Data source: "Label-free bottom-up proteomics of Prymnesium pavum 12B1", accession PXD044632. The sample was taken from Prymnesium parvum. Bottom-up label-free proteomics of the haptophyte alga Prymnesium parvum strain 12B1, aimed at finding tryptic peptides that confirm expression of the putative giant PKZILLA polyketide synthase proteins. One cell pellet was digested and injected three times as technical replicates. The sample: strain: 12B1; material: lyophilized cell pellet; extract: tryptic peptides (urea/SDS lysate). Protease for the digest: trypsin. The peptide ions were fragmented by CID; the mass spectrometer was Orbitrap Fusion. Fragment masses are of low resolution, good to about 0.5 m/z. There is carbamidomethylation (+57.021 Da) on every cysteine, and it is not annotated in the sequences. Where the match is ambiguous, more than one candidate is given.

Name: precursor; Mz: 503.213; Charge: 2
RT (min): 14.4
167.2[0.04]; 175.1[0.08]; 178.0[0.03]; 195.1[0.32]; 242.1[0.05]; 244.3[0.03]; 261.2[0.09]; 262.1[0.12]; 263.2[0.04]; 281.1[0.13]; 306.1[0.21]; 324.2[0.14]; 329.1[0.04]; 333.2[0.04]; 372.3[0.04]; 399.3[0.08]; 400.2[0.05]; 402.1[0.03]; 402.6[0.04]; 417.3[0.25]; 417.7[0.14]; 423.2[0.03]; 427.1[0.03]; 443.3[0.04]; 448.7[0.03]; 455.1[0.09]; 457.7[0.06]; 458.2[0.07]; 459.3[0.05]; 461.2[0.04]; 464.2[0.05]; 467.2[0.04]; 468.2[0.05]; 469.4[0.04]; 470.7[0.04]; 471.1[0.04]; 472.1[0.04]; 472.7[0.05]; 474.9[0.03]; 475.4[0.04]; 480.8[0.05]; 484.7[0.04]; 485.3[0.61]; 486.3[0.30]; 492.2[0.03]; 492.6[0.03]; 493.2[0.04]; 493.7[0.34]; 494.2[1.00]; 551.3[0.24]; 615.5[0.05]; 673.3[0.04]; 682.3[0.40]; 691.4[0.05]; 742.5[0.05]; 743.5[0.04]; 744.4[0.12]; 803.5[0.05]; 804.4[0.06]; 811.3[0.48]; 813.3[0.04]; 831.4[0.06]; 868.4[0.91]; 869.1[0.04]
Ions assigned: y1 +R at 175.1, y2 +S at 262.1, y3 +A at 333.2, y4 +M at 464.2, y5 +S at 551.3, y6 +M at 682.3, y7 +E at 811.3, y8 +G at 868.4, b2 +HG at 195.1, b3 +E at 324.2, b4 +M at 455.1, b6 +SM at 673.3, b7 +A at 744.4, b8 +S at 831.4, b3-H2O at 306.1, b8-H2O at 813.3, a2 at 167.2, prec-H2O++ at 494.2
Suggested sequence: HGEMSMASR
Probability correct: 0.99
Modified residues: none
Elemental formula: C38H64N14O14S2
Bonds covered: 8 of 8
Source protein: Fimbrin (AB1Y20_003342, A0AB34JAL3)
Order not shown by the fragments: none